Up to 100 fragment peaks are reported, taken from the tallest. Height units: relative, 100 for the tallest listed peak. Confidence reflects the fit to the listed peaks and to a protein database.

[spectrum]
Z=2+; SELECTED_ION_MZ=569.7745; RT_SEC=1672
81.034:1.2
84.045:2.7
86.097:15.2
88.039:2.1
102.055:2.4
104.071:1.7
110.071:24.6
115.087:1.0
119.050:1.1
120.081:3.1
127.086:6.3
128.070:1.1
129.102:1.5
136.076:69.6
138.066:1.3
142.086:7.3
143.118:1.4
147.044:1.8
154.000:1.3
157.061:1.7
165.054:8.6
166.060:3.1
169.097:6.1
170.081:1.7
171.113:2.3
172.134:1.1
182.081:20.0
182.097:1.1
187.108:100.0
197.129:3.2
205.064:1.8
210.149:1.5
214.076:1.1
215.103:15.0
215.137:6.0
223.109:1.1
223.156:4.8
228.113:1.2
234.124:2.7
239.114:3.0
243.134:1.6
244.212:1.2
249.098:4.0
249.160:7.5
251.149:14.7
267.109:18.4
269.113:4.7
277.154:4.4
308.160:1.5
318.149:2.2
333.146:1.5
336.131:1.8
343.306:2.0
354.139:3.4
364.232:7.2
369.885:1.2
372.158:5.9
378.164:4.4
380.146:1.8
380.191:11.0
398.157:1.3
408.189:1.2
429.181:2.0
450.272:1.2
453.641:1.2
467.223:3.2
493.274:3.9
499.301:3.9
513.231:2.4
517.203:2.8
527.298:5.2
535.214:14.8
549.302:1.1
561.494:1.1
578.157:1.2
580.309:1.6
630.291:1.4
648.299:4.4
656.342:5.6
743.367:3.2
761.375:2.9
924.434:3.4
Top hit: DVYLLHESY
P(correct): 99%
Modified residues: none | Calculated mass: 1137.5342 Da | Share of listed intensity explained: 77% | Bonds covered: 7 of 8 | From protein: Mannosyl-oligosaccharide 1,2-alpha-mannosidase IA (MAN1A1, P33908) | Location: 590-598 | Neutral mass: 1137.534 Da | Stretches of unproven order: D1-V2
Peak annotations:
| m/z | ion |
|---|---|
| 84.045 | immonium E-H2O |
| 86.097 | immonium L/I |
| 88.039 | a1 |
| 102.055 | immonium E |
| 110.071 | immonium H |
| 136.076 | immonium Y |
| 182.081 | y1 |
| 187.108 | a2 |
| 215.103 | b2 |
| 223.156 | internal LH-CO |
| 239.114 | internal HE-CO |
| 249.098 | internal HE-H2O |
| 249.160 | internal YL-CO |
| 251.149 | internal LH |
| 267.109 | internal HE |
| 269.113 | y2 |
| 277.154 | internal YL |
| 336.131 | internal HES-H2O |
| 354.139 | internal HES |
| 364.232 | internal LLH |
| 378.164 | b3 |
| 380.146 | y3-H2O |
| 380.191 | internal LHE |
| 398.157 | y3 |
| 467.223 | internal LHES |
| 493.274 | internal LLHE |
| 517.203 | y4-H2O |
| 527.298 | internal YLLH |
| 535.214 | y4 |
| 630.291 | y5-H2O |
| 648.299 | y5 |
| 743.367 | y6-H2O |
| 761.375 | y6 |

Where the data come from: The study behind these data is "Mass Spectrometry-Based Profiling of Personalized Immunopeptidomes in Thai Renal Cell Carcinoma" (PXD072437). The sample analysed here came from Homo sapiens. Conditions of this sample: material: kidney tumour tissue; clinical group: renal cell carcinoma; extract: HLA class I immunopeptides (W6/32 immunoprecipitation); fraction: 3. Enzyme field: none; sample not digested. The data come from Q Exactive HF.